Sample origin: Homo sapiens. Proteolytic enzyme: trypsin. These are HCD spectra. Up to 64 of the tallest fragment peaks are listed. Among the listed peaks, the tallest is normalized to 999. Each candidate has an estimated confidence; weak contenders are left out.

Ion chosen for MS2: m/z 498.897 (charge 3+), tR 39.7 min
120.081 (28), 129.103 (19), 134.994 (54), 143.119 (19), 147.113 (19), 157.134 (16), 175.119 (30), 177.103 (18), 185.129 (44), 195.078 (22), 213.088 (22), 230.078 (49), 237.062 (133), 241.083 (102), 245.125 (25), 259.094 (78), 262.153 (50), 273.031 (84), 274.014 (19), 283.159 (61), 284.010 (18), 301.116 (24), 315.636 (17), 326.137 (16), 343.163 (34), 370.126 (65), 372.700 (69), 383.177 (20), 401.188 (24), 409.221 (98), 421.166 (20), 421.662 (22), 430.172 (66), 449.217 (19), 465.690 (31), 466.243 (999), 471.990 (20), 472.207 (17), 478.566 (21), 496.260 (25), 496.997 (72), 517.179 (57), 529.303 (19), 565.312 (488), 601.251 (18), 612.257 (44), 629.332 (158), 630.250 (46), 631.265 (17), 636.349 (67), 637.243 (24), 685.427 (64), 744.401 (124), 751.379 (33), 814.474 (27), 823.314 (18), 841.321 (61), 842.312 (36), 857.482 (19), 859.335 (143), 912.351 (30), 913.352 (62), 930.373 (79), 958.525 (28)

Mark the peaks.
466.243 y_4 | 565.312 y_5 | 859.335 b_7 | 241.083 b_2-H2O | 409.221 y_3 | 930.373 b_8 | 259.094 b_2 | 636.349 y_6 | 370.126 b_3-H2O | 913.352 b_8-NH3 | 841.321 b_7-H2O | 283.159 y_5++ | 517.179 b_4 | 262.153 y_2 | 230.078 int ND | 612.257 b_5-H2O | 842.312 b_7-NH3 | 343.163 int LND | 751.379 y_7 | 175.119 y_1 | 120.081 imm. F | 245.125 y_2-NH3 | 301.116 int NDA | 449.217 y_4-NH3 | 472.207 int ELND

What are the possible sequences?
EQ[Deamidated]EELNDAVGFSR, probability 0.99

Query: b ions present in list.
b2, b4, b7 and b8.

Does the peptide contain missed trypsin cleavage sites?
Missed sites: 0.